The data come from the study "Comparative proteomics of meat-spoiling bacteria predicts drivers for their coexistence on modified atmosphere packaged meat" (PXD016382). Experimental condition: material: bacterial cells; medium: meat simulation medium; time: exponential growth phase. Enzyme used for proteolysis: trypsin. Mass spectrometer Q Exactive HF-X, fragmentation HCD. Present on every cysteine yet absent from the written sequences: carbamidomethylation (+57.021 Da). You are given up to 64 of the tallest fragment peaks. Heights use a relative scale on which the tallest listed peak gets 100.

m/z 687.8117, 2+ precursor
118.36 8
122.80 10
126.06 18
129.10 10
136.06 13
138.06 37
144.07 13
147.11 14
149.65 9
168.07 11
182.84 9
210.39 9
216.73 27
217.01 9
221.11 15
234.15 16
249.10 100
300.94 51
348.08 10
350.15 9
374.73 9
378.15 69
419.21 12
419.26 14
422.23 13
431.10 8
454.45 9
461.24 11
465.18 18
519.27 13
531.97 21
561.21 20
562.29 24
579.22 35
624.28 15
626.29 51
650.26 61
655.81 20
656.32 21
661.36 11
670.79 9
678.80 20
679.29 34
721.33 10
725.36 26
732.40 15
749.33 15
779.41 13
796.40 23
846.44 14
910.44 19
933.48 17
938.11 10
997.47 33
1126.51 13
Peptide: [-17.0265]-QHESNAVGM[+15.9949]STSK
Probability: 99%
Other candidates: none close
Mods: cyclisation to pyroglutamate on the N-terminus and oxidation on M9
Monoisotopic mass: 1373.5881 Da
Matched intensity: 64%
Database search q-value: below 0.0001
Neutral mass: 1373.609 Da
Peaks accounted for:
ion	m/z
b2+	249.10
b3+	378.15
b6+	650.26
y6+	626.29
b5+	579.22
p-NH3++	679.29
y10+	997.47
y7+	725.36
y6-CH4SO+	562.29
y8+	796.40
p-CH4SO++	655.81
b5-H2O+	561.21
p-H2O++	678.80
y9+	910.44
b4+	465.18
y10-CH4SO+	933.48
y2+	234.15
a2+	221.11
b7+	749.33
y8-CH4SO+	732.40
y1+	147.11
y9-CH4SO+	846.44
y4+	422.23
y11+	1126.51
y7-CH4SO+	661.36
a7+	721.33
y1-H2O+	129.10
a3+	350.15